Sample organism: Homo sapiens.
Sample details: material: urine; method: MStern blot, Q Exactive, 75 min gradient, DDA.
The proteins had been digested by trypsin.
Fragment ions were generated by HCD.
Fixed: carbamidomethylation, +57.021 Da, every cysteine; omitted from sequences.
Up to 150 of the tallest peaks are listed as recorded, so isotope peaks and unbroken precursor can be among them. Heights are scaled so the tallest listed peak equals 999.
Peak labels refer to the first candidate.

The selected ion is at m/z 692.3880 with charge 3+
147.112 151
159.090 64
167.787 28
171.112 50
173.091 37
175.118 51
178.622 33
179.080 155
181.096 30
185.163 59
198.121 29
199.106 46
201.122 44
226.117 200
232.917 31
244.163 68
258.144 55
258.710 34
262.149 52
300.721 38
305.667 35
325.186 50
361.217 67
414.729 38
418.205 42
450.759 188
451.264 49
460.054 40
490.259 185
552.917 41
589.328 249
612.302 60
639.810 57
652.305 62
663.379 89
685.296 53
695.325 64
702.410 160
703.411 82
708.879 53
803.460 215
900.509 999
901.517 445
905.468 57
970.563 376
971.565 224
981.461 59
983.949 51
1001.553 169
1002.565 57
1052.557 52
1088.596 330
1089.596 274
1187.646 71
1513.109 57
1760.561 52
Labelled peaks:
171.11	int(TP-CO)
175.12	y1
179.08	a1
181.10	int(TP-H2O)
198.12	int(PQ-CO)
199.11	int(TP)
226.12	int(PQ)
262.15	y2
325.19	int(VPQ)
361.22	y3
418.21	b3-H2O
450.76	y8(2+)
451.26	y8(2+) M+1
490.26	y4
589.33	y5
663.38	b5
702.41	y6
703.41	y6 M+1
803.46	y7
900.51	y8
901.52	y8 M+1
1001.55	y9
1002.57	y9 M+1
1088.60	y10
1089.60	y10 M+1
1187.65	y11
Hits:
  [Carbamyl]-YTKKVPQVSTPTLVEVSR (prob. 0.99)
Modifications: carbamylation on the N-terminus
Elemental formula: C92H155N25O29
Precursor mass error: -0.0 ppm
Explained intensity: 68%
Organism: Homo sapiens
Precursor neutral mass: 2074.142 Da